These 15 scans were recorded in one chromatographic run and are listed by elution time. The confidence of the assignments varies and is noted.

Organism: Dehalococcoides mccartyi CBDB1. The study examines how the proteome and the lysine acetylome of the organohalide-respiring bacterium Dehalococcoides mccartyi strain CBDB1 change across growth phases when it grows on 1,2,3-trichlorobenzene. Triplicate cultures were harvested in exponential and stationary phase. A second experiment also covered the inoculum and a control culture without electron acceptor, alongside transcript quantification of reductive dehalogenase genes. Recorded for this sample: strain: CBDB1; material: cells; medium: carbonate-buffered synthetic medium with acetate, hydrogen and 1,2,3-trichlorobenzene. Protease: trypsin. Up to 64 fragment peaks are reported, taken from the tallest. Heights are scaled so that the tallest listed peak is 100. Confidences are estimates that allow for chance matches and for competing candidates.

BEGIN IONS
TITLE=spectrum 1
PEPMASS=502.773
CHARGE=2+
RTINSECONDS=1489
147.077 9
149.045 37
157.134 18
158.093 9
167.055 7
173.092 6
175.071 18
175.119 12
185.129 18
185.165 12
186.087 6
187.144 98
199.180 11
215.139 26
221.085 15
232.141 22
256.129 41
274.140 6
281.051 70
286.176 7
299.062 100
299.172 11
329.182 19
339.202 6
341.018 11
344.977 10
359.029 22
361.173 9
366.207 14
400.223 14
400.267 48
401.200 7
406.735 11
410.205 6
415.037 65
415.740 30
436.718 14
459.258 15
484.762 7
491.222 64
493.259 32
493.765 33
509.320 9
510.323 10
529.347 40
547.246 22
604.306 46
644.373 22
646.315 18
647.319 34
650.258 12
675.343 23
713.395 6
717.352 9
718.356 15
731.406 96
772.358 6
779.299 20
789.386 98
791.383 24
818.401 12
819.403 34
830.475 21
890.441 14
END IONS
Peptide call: LATAVDEAGR as its M+2 isotope
Estimated confidence: moderate
Peak assignments: 175.12 y1 +R, 232.14 y2 +G, 547.25 y5 +DEA, 646.32 y6 +V, 717.35 y7 +A, 818.40 y8 +T, 185.13 b2 +LA, 286.18 b3 +T, 158.09 y1-17, 339.20 b4-18, 157.13 a2, 647.32 y6 iso1, 718.36 y7 iso1, 819.40 y8 iso1

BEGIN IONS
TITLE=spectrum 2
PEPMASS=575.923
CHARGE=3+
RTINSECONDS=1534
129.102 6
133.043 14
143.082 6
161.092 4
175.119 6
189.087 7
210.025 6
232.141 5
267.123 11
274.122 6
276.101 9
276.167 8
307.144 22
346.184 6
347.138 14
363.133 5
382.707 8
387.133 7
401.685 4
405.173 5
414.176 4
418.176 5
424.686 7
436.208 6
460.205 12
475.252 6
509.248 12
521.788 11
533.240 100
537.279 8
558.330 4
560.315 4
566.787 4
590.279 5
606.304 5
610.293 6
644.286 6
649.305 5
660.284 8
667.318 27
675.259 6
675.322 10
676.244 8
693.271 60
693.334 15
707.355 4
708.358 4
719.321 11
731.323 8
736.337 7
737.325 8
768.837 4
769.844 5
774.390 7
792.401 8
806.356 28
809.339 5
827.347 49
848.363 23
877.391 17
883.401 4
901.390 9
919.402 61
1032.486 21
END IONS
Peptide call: STSKADEEALC[+57.0215]PEC[+57.0215]K as its M+1 isotope
Estimated confidence: very high
Mods: carbamidomethylation on C11 and carbamidomethylation on C14
Calculated monoisotopic mass: 1723.7393 Da
Matched intensity: 60%
Protein: Putative regulatory protein FmdB zinc ribbon domain-containing protein (cbdbA1440, A0A916KN41)
Residues the ladder does not order: S1-T2, S3-A5, P12-E13, C14-K15
Peak assignments: 307.14 y2 +C[+57.0215]K, 533.24 y4 +PE, 267.12 y4^2, 693.27 y5 +C[+57.0215], 347.14 y5^2, 806.36 y6 +L, 877.39 y7 +A, 768.84 y13^2, 189.09 b2 +ST, 475.25 b5 +SKA, 590.28 b6 +D, 719.32 b7 +E, 848.36 b8 +E, 424.69 b8^2, 919.40 b9 +A, 460.21 b9^2, 1032.49 b10 +L, 129.10 y1-18, 418.18 y3-18, 675.26 y5-18, 676.24 y5-17, 901.39 b9-18, 161.09 a2, 274.12 internal LC[+57.0215], 387.13 internal C[+57.0215]PE, 133.04 immonium C(cam)

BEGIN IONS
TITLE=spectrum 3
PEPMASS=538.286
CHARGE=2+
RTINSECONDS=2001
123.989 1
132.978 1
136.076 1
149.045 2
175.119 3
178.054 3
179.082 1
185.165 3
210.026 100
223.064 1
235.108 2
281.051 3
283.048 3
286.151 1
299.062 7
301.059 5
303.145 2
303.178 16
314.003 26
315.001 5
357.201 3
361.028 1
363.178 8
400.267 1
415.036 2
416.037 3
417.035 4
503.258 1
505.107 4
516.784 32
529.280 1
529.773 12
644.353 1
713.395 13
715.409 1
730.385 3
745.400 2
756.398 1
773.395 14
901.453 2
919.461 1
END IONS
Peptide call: [+43.0058]-YRPLAEQR
Estimated confidence: moderate
Peak assignments: 175.12 y1 +R, 303.18 y2 +Q, 503.26 y4 +AE, 713.40 y6 +PL, 357.20 y6^2, 363.18 b2 +[+43.0058]-YR, 644.35 b5 +PLA, 773.40 b6 +E, 901.45 b7 +Q, 286.15 y2-17, 179.08 a1, 745.40 a6, 529.28 precursor-18^2, 529.77 precursor-17^2, 136.08 immonium Y

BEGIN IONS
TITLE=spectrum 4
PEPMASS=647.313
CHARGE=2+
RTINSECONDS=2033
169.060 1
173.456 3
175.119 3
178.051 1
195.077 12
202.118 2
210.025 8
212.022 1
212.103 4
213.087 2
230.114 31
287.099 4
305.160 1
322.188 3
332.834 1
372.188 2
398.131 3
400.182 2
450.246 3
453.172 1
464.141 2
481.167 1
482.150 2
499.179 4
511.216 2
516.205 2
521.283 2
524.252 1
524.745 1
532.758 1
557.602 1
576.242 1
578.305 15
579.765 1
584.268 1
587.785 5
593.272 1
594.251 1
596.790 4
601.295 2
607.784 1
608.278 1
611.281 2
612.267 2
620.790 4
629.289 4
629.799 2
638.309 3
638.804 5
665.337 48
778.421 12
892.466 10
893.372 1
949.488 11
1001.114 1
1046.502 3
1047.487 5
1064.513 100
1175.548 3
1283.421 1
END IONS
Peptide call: TQN[+0.9840]GNISGAQFR
Estimated confidence: very high
Mods: deamidation on N3
Calculated monoisotopic mass: 1292.6109 Da
Matched intensity: 84%
Protein: DAK2 domain protein (cbdbA1187, A0A916KMW4)
Residues the ladder does not order: none
Peak assignments: 175.12 y1 +R, 322.19 y2 +F, 450.25 y3 +Q, 521.28 y4 +A, 578.31 y5 +G, 665.34 y6 +S, 778.42 y7 +I, 892.47 y8 +N, 949.49 y9 +G, 1064.51 y10 +N[+0.9840], 532.76 y10^2, 596.79 y11^2 +Q, 230.11 b2 +TQ, 516.21 b5 +N[+0.9840]GN, 629.29 b6 +I, 305.16 y2-17, 1046.50 y10-18, 1047.49 y10-17, 524.25 y10-17^2, 1175.55 y11-17, 587.79 y11-18^2, 212.10 b2-18, 213.09 b2-17, 499.18 b5-17, 611.28 b6-18, 612.27 b6-17, 202.12 a2, 601.30 a6, 638.31 precursor-18^2, 638.80 precursor-17^2, 287.10 internal N[+0.9840]GN, 372.19 internal GNIS, 400.18 internal N[+0.9840]GNI

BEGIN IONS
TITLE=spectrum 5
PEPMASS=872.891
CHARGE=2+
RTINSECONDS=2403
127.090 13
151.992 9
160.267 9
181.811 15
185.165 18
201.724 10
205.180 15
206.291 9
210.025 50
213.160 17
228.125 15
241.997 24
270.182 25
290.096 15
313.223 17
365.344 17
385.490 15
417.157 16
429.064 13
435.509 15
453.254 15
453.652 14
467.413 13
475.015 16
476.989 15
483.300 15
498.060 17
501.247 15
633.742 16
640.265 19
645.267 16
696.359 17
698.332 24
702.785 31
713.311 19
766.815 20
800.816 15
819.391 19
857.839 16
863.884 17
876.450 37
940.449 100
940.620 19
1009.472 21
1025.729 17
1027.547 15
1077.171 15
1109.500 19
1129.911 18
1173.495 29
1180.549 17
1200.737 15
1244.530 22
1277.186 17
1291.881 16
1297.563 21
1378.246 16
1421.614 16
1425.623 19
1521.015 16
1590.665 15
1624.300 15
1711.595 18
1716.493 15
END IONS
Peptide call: LVGAC[+57.0215]AGC[+57.0215]PM[+31.9898]STM[+15.9949]TLK
Estimated confidence: low
Peak assignments: 696.36 y6, 1173.50 y10, 1244.53 y11 +A, 702.79 y12^2 +C[+57.0215], 766.82 y14^2 +GA, 213.16 b2 +LV, 270.18 b3 +G, 501.25 b5 +AC[+57.0215], 1109.50 y10-64, 185.17 a2, 863.88 precursor-18^2

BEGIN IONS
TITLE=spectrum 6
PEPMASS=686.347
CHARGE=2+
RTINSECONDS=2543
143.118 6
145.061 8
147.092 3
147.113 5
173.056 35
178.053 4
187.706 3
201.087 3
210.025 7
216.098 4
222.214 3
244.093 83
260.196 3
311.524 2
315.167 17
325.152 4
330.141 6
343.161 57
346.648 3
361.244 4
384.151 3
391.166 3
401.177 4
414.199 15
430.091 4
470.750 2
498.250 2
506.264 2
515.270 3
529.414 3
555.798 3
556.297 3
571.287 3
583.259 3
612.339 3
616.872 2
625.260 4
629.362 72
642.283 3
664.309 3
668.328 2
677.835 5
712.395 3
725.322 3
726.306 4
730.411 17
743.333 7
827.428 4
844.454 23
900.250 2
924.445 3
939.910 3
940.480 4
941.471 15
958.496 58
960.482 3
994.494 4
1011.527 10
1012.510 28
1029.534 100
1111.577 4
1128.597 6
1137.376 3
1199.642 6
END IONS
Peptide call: [+43.0058]-EAVANNTPGNTLK
Estimated confidence: high
Mods: carbamylation on the N-terminus
Calculated monoisotopic mass: 1370.6790 Da
Matched intensity: 89%
Protein: Reductive dehalogenase (CVH13_01062, A0A2J1DWK1)
Residues the ladder does not order: P8-N10
Peak assignments: 147.11 y1 +K, 260.20 y2 +L, 361.24 y3 +T, 629.36 y6 +PGN, 730.41 y7 +T, 844.45 y8 +N, 958.50 y9 +N, 1029.53 y10 +A, 515.27 y10^2, 1128.60 y11 +V, 1199.64 y12 +A, 173.06 b1 +[+43.0058]-E, 244.09 b2 +A, 343.16 b3 +V, 414.20 b4 +A, 642.28 b6 +NN, 743.33 b7 +T, 612.34 y6-17, 712.40 y7-18, 827.43 y8-17, 940.48 y9-18, 941.47 y9-17, 470.75 y9-18^2, 1011.53 y10-18, 1012.51 y10-17, 506.26 y10-18^2, 1111.58 y11-17, 555.80 y11-18^2, 556.30 y11-17^2, 325.15 b3-18, 625.26 b6-17, 725.32 b7-18, 726.31 b7-17, 145.06 a1, 216.10 a2, 315.17 a3, 677.84 precursor-17^2, 330.14 internal NNT, 401.18 internal ANNT

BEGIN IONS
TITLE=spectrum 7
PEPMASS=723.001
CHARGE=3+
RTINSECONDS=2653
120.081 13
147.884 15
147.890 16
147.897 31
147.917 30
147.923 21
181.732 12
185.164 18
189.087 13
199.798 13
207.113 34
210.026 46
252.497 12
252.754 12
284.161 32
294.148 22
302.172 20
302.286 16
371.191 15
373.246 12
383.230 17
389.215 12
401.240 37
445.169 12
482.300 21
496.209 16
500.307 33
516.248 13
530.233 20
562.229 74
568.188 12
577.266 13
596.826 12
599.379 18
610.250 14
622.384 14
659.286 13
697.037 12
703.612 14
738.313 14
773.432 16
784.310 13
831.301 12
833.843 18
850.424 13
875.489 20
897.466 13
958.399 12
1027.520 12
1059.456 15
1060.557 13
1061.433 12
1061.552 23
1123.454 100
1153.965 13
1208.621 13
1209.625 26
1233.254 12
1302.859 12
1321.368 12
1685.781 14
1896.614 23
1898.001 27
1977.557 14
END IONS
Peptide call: TSLVVVGN[+0.9840]GSQPC[+57.0215]QQNSDM[+15.9949]K as its M+1 isotope
Estimated confidence: high
Mods: deamidation on N8, carbamidomethylation on C13 and oxidation on M19
Calculated monoisotopic mass: 2164.9729 Da
Matched intensity: 44%
Protein: Protein GrpE (grpE, A0A916KN20)
Residues the ladder does not order: T1-S2, G7-Q11, P12-Q14, S17-D18, M19-K20
Peak assignments: 294.15 y2 +M[+15.9949]K, 496.21 y4 +SD, 610.25 y5 +N, 738.31 y6 +Q, 1123.45 y9 +PC[+57.0215]Q, 562.23 y9^2, 784.31 y14^2, 833.84 y15^2 +V, 189.09 b2 +TS, 302.17 b3 +L, 401.24 b4 +V, 500.31 b5 +V, 599.38 b6 +V, 1059.46 y9-64, 530.23 y9-64^2, 284.16 b3-18, 383.23 b4-18, 482.30 b5-18, 897.47 b10-18, 373.25 a4, 371.19 internal VVGN[+0.9840], 445.17 internal QNSD

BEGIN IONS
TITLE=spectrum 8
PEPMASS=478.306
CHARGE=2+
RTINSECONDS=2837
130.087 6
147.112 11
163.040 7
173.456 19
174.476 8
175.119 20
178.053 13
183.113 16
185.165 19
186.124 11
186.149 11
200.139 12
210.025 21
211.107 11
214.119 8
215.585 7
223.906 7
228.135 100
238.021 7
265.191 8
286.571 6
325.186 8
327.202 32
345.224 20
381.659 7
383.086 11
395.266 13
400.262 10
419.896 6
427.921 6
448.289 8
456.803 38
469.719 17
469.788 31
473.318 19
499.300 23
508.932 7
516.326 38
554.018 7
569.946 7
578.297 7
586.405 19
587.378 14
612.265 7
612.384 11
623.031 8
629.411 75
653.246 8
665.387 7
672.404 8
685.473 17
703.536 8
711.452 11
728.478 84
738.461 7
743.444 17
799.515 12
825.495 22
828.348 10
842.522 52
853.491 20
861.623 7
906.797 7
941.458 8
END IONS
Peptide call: INVIK[+43.0058]AVR
Estimated confidence: high
Mods: carbamylation on K5
Calculated monoisotopic mass: 954.5974 Da
Matched intensity: 52%
Protein: Large ribosomal subunit protein bL12 (rplL, Q3ZXY0)
Residues the ladder does not order: A6-V7
Peak assignments: 175.12 y1 +R, 345.22 y3 +AV, 516.33 y4 +K[+43.0058], 629.41 y5 +I, 728.48 y6 +V, 842.52 y7 +N, 228.14 b2 +IN, 327.20 b3 +V, 499.30 y4-17, 612.38 y5-17, 711.45 y6-17, 825.50 y7-17, 211.11 b2-17, 200.14 a2, 469.79 precursor-17^2, 186.12 internal NV-28, 214.12 internal NV

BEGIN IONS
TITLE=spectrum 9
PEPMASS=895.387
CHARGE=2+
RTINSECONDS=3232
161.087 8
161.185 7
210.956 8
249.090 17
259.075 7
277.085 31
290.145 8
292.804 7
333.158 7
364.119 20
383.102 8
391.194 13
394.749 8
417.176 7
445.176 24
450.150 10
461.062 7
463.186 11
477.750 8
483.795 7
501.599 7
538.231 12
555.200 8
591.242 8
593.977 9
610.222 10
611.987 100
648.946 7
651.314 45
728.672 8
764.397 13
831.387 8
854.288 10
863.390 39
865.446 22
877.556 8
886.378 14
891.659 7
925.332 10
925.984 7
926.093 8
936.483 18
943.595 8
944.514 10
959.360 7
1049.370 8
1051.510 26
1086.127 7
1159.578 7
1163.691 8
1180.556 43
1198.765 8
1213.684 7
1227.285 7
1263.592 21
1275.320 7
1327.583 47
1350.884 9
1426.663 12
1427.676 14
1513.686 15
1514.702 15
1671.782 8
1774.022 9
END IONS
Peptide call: MESVM[+31.9898]EDATILM[+15.9949]TDR
Estimated confidence: high
Not ruled out: M[+31.9898]ESVMEDATILM[+15.9949]TDR (very low)
Too few site-determining ions to place the modification firmly.
Mods: dioxidation on M5 and oxidation on M12
Calculated monoisotopic mass: 1788.7580 Da
Matched intensity: 34%
Protein: Chaperonin GroEL (groEL, Q3ZYW8)
Residues the ladder does not order: M1-M5, D14-R15
Peak assignments for the first candidate: 290.15 y2 +DR, 391.19 y3 +T, 538.23 y4 +M[+15.9949], 651.31 y5 +L, 764.40 y6 +I, 865.45 y7 +T, 936.48 y8 +A, 1051.51 y9 +D, 1180.56 y10 +E, 610.22 b5, 854.29 b7 +ED, 925.33 b8 +A, 863.39 precursor-64^2, 886.38 precursor-18^2, 364.12 internal M[+15.9949]TD

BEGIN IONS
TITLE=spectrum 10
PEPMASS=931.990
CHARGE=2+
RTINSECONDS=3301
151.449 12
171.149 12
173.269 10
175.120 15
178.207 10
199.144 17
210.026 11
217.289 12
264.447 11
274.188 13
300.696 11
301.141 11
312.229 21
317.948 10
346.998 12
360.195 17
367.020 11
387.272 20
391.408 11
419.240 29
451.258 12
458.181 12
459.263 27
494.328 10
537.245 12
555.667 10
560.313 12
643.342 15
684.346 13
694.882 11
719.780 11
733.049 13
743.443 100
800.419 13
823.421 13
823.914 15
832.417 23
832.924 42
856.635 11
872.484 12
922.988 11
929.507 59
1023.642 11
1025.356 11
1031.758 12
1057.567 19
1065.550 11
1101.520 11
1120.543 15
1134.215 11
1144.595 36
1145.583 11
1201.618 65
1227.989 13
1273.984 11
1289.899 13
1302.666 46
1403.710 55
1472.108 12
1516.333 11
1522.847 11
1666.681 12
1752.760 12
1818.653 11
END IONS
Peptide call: VVLM[+15.9949]TTGSQGEPTSALVR as its M+1 isotope
Estimated confidence: very high
Mods: oxidation on M4
Calculated monoisotopic mass: 1860.9615 Da
Matched intensity: 59%
Protein: Ribonuclease J (rnj, A0A916NUC2)
Residues the ladder does not order: P12-A15
Peak assignments: 175.12 y1 +R, 274.19 y2 +V, 387.27 y3 +L, 743.44 y7, 872.48 y8 +E, 929.51 y9 +G, 1057.57 y10 +Q, 1144.60 y11 +S, 1201.62 y12 +G, 1302.67 y13 +T, 1403.71 y14 +T, 832.42 y16^2 +LM[+15.9949], 199.14 b2 +VV, 312.23 b3 +L, 459.26 b4 +M[+15.9949], 560.31 b5 +T, 800.42 y16-64^2, 823.42 y16-18^2, 823.91 y16-17^2, 643.34 b6-18, 1101.52 b11-18, 171.15 a2, 360.20 internal VLM[+15.9949], 832.92 y16^2 iso1

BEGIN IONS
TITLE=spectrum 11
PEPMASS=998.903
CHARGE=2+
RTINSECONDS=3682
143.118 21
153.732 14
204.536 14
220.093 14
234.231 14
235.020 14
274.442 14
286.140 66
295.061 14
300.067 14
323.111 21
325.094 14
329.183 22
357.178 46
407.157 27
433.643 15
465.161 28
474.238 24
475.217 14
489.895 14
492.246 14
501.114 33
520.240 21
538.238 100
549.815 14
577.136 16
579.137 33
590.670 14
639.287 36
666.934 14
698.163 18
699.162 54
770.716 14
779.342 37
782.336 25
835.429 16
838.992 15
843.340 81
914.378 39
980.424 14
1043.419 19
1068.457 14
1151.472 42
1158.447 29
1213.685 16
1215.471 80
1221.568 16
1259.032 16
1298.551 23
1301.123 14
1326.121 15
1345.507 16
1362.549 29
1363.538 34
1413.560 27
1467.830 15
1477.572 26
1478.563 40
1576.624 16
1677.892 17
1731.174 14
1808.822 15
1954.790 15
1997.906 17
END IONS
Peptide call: GLDAYDFGDEAGM[+15.9949]TPMM[+31.9898]K
Estimated confidence: low
Not ruled out: GLDAYDFGDEAGM[+15.9949]TPM[+31.9898]MK (low)
Too few site-determining ions to place the modification firmly.
Protein: Tryptophan synthase beta chain (trpB, A0A916KMM8)
Peak assignments for the first candidate: 538.24 y4, 639.29 y5 +T, 843.34 y7 +GM[+15.9949], 914.38 y8 +A, 1043.42 y9 +E, 1158.45 y10 +D, 1215.47 y11 +G, 1362.55 y12 +F, 1477.57 y13 +D, 286.14 b3 +GLD, 357.18 b4 +A, 520.24 b5 +Y, 782.34 b7 +DF, 779.34 y7-64, 1151.47 y11-64, 1345.51 y12-17, 1413.56 y13-64, 1576.62 y14-64, 143.12 a2, 329.18 a4, 492.25 a5, 465.16 internal DAYD, 1478.56 y13 iso1

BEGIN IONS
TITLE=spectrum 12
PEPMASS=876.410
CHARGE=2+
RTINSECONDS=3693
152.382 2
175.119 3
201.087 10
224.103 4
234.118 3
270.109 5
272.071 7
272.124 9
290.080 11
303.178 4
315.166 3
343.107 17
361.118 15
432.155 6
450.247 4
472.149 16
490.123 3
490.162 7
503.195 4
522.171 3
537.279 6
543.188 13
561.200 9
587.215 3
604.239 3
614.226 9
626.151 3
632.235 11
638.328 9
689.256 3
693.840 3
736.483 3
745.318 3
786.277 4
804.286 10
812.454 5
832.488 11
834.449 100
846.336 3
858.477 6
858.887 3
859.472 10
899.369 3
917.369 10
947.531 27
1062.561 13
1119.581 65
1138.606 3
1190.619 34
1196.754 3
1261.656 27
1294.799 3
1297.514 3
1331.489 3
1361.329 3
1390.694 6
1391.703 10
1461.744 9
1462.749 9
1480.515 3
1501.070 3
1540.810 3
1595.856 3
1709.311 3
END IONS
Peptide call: EC[+57.0215]AEAAGDIPVTSFGAR as its M+1 isotope
Estimated confidence: very high
Mods: carbamidomethylation on C2
Calculated monoisotopic mass: 1749.7992 Da
Matched intensity: 82%
Protein: nicotinate phosphoribosyltransferase (pncB, A0A916KN85)
Residues the ladder does not order: E1-C2, P10-V11, G15-A16
Peak assignments: 175.12 y1 +R, 303.18 y3 +GA, 450.25 y4 +F, 537.28 y5 +S, 638.33 y6 +T, 834.45 y8 +PV, 947.53 y9 +I, 1062.56 y10 +D, 1119.58 y11 +G, 1190.62 y12 +A, 1261.66 y13 +A, 1390.69 y14 +E, 1461.74 y15 +A, 290.08 b2 +EC[+57.0215], 361.12 b3 +A, 490.16 b4 +E, 561.20 b5 +A, 632.24 b6 +A, 689.26 b7 +G, 804.29 b8 +D, 917.37 b9 +I, 272.07 b2-18, 343.11 b3-18, 472.15 b4-18, 543.19 b5-18, 614.23 b6-18, 786.28 b8-18, 604.24 a6, 201.09 internal AE, 272.12 internal AEA, 432.16 internal C[+57.0215]AEA, 1391.70 y14 iso1, 1462.75 y15 iso1

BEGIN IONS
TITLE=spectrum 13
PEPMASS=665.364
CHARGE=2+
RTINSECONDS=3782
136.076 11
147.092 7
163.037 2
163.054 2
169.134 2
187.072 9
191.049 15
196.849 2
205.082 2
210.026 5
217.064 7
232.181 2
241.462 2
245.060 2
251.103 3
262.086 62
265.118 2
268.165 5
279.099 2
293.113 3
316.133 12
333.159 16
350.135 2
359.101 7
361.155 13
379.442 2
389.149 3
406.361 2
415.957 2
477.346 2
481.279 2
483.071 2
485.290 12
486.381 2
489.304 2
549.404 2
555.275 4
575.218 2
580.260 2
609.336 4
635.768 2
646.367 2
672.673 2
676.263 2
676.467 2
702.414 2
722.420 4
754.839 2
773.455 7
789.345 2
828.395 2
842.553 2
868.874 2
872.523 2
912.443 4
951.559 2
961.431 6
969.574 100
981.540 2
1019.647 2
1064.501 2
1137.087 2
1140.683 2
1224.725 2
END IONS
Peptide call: [+43.0058]-M[+15.9949]AVPVANVQITK
Estimated confidence: high
Mods: carbamylation on the N-terminus and oxidation on M1
Calculated monoisotopic mass: 1328.7122 Da
Matched intensity: 62%
Protein: Conserved domain protein (cbdbA1368, A0A916NZY3)
Residues the ladder does not order: N7-V8, Q9-K12
Peak assignments: 489.30 y4, 702.41 y6 +NV, 773.46 y7 +A, 872.52 y8 +V, 969.57 y9 +P, 485.29 y9^2, 191.05 b1 +[+43.0058]-M[+15.9949], 262.09 b2 +A, 361.16 b3 +V, 951.56 y9-18, 163.05 a1, 333.16 a3, 268.17 internal AVP, 481.28 internal PVANV, 609.34 internal PVANVQ

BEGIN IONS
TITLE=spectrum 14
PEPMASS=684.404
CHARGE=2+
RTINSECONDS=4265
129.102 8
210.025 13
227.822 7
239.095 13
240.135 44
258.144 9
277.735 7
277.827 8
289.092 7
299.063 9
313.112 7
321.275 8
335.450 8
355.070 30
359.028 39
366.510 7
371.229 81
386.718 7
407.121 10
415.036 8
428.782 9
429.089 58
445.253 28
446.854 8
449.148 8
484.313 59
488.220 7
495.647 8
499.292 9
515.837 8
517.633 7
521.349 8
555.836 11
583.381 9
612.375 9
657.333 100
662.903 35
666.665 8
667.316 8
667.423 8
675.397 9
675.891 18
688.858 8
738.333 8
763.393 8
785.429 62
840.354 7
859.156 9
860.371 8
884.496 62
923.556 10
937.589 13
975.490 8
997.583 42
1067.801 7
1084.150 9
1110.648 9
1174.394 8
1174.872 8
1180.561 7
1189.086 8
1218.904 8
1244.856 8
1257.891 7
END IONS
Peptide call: [+43.0058]-TLLLVKPDGVNR
Estimated confidence: high
Mods: carbamylation on the N-terminus
Calculated monoisotopic mass: 1366.7932 Da
Matched intensity: 52%
Protein: Nucleoside diphosphate kinase (ndk, Q3ZZF6)
Residues the ladder does not order: P7-D8, G9-R12
Peak assignments: 445.25 y4, 657.33 y6 +PD, 785.43 y7 +K, 884.50 y8 +V, 997.58 y9 +L, 499.29 y9^2, 555.84 y10^2 +L, 612.38 y11^2 +L, 258.14 b2 +[+43.0058]-TL, 371.23 b3 +L, 484.31 b4 +L, 583.38 b5 +V, 923.56 b8 +KPD, 240.14 b2-18, 675.40 precursor-18^2, 675.89 precursor-17^2

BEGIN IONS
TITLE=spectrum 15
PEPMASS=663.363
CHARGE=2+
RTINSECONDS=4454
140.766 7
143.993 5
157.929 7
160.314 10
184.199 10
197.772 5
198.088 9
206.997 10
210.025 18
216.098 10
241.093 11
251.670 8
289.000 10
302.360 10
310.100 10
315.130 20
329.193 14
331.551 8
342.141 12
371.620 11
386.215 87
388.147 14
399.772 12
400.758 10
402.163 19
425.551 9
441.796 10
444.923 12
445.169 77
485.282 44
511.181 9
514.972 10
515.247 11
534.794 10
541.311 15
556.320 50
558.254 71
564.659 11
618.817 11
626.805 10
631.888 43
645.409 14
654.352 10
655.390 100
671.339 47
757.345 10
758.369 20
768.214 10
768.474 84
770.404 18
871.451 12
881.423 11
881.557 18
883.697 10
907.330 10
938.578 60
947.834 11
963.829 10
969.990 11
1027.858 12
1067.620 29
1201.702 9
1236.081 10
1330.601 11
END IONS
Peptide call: [+43.0058]-SQEGLIVAVGPGR
Estimated confidence: high
Mods: carbamylation on the N-terminus
Calculated monoisotopic mass: 1324.7099 Da
Matched intensity: 59%
Protein: Co-chaperonin GroES (groES, A0A916KN43)
Residues the ladder does not order: S1-Q2, P11-R13
Peak assignments: 329.19 y3 +PGR, 386.22 y4 +G, 485.28 y5 +V, 556.32 y6 +A, 655.39 y7 +V, 768.47 y8 +I, 881.56 y9 +L, 938.58 y10 +G, 1067.62 y11 +E, 388.15 b3 +[+43.0058]-SQE, 445.17 b4 +G, 558.25 b5 +L, 671.34 b6 +I, 770.40 b7 +V, 241.09 b2-18, 654.35 precursor-18^2, 315.13 internal QEG